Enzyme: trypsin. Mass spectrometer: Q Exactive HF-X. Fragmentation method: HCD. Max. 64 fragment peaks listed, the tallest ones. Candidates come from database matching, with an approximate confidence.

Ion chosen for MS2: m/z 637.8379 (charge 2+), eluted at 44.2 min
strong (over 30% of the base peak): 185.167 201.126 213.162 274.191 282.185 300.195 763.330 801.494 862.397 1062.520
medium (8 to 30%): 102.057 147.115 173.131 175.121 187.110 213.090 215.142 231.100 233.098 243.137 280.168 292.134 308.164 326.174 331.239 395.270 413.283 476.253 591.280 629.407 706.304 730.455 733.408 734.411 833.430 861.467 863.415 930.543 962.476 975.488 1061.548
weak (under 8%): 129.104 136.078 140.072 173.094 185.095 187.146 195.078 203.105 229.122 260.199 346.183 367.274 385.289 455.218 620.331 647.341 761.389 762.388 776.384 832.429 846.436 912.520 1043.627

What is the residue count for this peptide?
The peptide has 12 residues.

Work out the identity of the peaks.
- 763.330: y7
- 185.167: a2
- 1062.520: y10
- 213.162: b2
- 274.191: y2
- 862.397: y8
- 300.195: b3
- 282.185: b3-H2O
- 201.126: SL internal
- 173.131: SL-CO internal
- 591.280: y5
- 175.121: y1
- 395.270: b4-H2O
- 975.488: y9
- 476.253: y4
- 413.283: b4
- 706.304: y6
- 187.110: VS internal
- 385.289: a4

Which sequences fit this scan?
LVSLVGDDSDVR
Chance of being right: 0.90
Probable second peptide in the scan: ETLEATGAAVALK, 2+, precursor 637.36. Ions: y1 147.115, b2 231.100, y2 260.199, y3 331.239, y7 629.407, y8 730.455, y9 801.494, y10 930.543, y11 1043.627